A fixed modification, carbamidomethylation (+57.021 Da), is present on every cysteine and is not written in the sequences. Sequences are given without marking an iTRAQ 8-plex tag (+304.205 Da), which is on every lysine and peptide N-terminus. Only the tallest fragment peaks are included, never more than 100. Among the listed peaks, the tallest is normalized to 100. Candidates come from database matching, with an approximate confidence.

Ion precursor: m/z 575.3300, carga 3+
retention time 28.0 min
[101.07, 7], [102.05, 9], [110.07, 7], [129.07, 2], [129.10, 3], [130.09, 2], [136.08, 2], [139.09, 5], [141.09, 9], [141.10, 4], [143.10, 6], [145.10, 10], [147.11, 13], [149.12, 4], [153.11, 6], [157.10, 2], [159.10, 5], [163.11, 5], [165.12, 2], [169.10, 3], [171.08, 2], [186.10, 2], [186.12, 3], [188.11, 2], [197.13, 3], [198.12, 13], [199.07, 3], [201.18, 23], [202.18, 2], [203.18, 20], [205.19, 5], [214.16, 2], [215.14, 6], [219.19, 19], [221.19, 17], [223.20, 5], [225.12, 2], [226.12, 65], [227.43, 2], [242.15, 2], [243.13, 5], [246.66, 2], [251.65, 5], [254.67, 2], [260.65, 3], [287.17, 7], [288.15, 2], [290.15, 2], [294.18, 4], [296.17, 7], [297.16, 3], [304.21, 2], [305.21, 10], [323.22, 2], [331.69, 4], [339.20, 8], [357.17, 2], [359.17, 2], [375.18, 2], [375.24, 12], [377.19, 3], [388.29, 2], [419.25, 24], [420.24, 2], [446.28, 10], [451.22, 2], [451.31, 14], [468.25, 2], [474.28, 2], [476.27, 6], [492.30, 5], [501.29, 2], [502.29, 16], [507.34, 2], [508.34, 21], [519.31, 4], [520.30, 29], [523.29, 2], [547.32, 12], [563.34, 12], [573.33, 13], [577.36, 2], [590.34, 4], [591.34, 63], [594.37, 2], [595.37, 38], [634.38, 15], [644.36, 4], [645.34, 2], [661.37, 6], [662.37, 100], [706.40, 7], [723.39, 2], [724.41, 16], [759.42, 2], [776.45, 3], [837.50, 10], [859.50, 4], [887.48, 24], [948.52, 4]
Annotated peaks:
mz,ion
451.31,y1 +K
508.34,y2 +G
254.67,y2(2+)
595.37,y3 +S
724.41,y4 +E
837.50,y5 +L
419.25,b1 +N
520.30,b2 +T
591.34,b3 +A
662.37,b4 +A
759.42,b5 +P
887.48,b6 +Q
577.36,y3-H2O
706.40,y4-H2O
948.52,y6-NH3
474.28,y6-H2O(2+)
523.29,y7-NH3(2+)
502.29,b2-H2O
573.33,b3-H2O
644.36,b4-H2O
492.30,a2
563.34,a3
634.38,a4
169.10,internal AP
198.12,internal PQ-CO
214.16,internal QL-CO
215.14,internal LE-CO
225.12,internal LE-H2O
226.12,internal PQ
242.15,internal QL
243.13,internal LE
339.20,internal PQL
101.07,imm. Q
102.05,imm. E
305.21,intact tag
Top hit: NTAAPQLESGK (confidence 99%)
Elemental formula: C60[13C]14H126N20[15N]2O24 | Monoisotopic mass: 1722.9726 Da | Precursor mass error: -2.5 ppm | Backbone bonds with an ion: 10 of 10 | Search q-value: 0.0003 | Order taken from the database: none

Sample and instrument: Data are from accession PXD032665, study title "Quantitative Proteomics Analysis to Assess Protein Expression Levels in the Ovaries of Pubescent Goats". The sample was sourced from Capra hircus. Conditions of this sample: strain: Anhui white goat; material: ovary; itraq mix: prepubertal and pubertal ovaries. Digestion: trypsin. MS instrument: Q Exactive HF.